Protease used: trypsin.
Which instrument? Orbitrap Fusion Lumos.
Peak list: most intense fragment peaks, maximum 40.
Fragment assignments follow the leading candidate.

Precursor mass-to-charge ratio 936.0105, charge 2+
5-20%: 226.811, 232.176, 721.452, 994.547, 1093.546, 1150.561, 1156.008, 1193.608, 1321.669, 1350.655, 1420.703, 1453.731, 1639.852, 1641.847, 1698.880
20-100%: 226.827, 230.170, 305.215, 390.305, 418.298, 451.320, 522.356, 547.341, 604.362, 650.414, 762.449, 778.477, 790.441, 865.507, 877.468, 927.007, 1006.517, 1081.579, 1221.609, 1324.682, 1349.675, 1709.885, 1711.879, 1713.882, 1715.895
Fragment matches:
451.32 → y1
522.36 → y2
650.41 → y3
721.45 → y4
778.48 → y5
865.51 → y6
994.55 → y7
1081.58 → y8
1324.68 → y10
1453.73 → y11
418.30 → b1
547.34 → b2
604.36 → b3
790.44 → b4
877.47 → b5
1006.52 → b6
1093.55 → b7
1150.56 → b8
1221.61 → b9
1349.68 → b10
1420.70 → b11
390.31 → a1
762.45 → a4
1193.61 → a9
1321.67 → a10
927.01 → precursor-H2O++
305.22 → whole tag
First choice: (+304.21)-LEGWSESGAQAK(+304.21)
Probability: 0.99
Modifications: a TMTpro tag on the N-terminus and a TMTpro tag on K12 | Monoisotopic mass: 1870.0082 Da | Error: -0.9 ppm | Backbone bonds with an ion: 11 of 11